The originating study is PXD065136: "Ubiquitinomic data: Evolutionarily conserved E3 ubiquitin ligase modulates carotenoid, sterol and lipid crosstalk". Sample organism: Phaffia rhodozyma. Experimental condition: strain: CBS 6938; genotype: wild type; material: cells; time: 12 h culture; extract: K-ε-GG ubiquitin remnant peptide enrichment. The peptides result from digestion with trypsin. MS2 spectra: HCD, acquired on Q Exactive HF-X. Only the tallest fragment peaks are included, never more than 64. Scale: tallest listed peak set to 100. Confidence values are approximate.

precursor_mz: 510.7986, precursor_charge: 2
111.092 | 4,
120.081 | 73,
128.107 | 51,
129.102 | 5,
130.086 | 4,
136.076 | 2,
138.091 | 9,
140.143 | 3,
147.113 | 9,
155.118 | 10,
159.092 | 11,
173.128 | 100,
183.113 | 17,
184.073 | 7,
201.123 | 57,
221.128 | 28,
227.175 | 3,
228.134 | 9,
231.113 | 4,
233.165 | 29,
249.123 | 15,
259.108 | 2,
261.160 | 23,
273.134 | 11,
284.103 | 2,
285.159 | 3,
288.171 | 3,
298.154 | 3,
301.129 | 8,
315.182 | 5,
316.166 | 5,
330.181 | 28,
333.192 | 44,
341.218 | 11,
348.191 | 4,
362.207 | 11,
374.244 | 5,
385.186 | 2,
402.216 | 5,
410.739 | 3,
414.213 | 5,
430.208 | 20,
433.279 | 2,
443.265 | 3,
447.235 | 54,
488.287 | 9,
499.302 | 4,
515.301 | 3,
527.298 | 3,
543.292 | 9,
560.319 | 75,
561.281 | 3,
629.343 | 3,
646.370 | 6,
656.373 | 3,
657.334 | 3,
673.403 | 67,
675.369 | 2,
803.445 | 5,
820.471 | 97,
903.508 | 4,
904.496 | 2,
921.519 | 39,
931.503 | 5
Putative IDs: {"VTFLLNWK": "99%"}
PTMs: none
Molecular formula: C51H77N11O11
Monoisotopic mass: 1019.5804 Da
Bonds covered: 7 of 7
Order not fixed by the main ion series: none
Ions assigned:
* 147.113 = y1
* 333.192 = y2
* 447.235 = y3
* 560.319 = y4
* 673.403 = y5
* 820.471 = y6
* 410.739 = y6²⁺
* 921.519 = y7
* 201.123 = b2
* 348.191 = b3
* 129.102 = y1-H2O
* 130.086 = y1-NH3
* 315.182 = y2-H2O
* 316.166 = y2-NH3
* 430.208 = y3-NH3
* 543.292 = y4-NH3
* 656.373 = y5-NH3
* 803.445 = y6-NH3
* 903.508 = y7-H2O
* 904.496 = y7-NH3
* 183.113 = b2-H2O
* 330.181 = b3-H2O
* 443.265 = b4-H2O
* 173.128 = a2
* 221.128 = int(TF-CO)
* 227.175 = int(LL)
* 228.134 = int(LN)
* 231.113 = int(TF-H2O)
* 233.165 = int(FL-CO)
* 249.123 = int(TF)
* 261.160 = int(FL)
* 273.134 = int(NW-CO)
* 301.129 = int(NW)
* 341.218 = int(LLN)
* 362.207 = int(TFL)
* 374.244 = int(FLL)
* 414.213 = int(LNW)
* 488.287 = int(FLLN)
* 527.298 = int(LLNW)
* 120.081 = imm. F
* 159.092 = imm. W